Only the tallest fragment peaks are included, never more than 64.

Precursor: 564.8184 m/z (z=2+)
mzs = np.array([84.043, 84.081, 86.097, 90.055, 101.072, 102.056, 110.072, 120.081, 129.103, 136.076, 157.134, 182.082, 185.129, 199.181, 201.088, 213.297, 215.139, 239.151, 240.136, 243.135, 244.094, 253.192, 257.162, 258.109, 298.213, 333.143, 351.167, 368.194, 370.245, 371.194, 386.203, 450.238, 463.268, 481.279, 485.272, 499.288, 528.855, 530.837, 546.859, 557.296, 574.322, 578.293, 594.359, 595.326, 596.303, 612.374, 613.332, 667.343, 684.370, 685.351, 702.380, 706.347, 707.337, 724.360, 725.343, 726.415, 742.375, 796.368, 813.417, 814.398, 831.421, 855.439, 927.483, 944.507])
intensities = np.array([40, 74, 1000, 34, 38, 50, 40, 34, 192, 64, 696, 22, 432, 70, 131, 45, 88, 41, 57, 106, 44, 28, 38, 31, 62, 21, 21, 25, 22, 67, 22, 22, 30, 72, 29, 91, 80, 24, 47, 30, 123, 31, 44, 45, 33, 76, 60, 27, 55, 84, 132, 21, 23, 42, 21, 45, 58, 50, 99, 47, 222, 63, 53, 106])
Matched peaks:
mz,ion
90.055,y1 +A
333.143,y3 +NE
574.322,y5 +KL
702.380,y6 +Q
831.421,y7 +E
944.507,y8 +I
185.129,b2 +AL
298.213,b3 +I
201.088,y2-H2O
557.296,y5-NH3
684.370,y6-H2O
685.351,y6-NH3
813.417,y7-H2O
814.398,y7-NH3
927.483,y8-NH3
157.134,a2
215.139,IE-CO internal
243.135,IE internal
244.094,NE internal
257.162,QK internal
258.109,EQ internal
368.194,EQK-H2O internal
370.245,QKL internal
371.194,IEQ internal
386.203,EQK internal
485.272,KLNE internal
499.288,IEQK internal
84.043,immonium E-H2O
84.081,immonium K-NH3
86.097,immonium L/I
101.072,immonium Q
102.056,immonium E
Suggested sequence: ALIEQKLNEA 0.99
Calculated monoisotopic mass: 1127.6186 Da | Explained intensity: 73% | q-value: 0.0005 | Species: Homo sapiens | Precursor neutral mass: 1127.622 Da | Stretches of unproven order: A1-L2, K6-L7, N8-E9

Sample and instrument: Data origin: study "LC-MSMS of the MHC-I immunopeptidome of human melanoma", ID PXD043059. Species of origin: Homo sapiens. Experimental condition: extract: MHC class I immunoprecipitated peptides. No enzymatic digestion preceded the measurement of these peptides. Data were collected on orbitrap.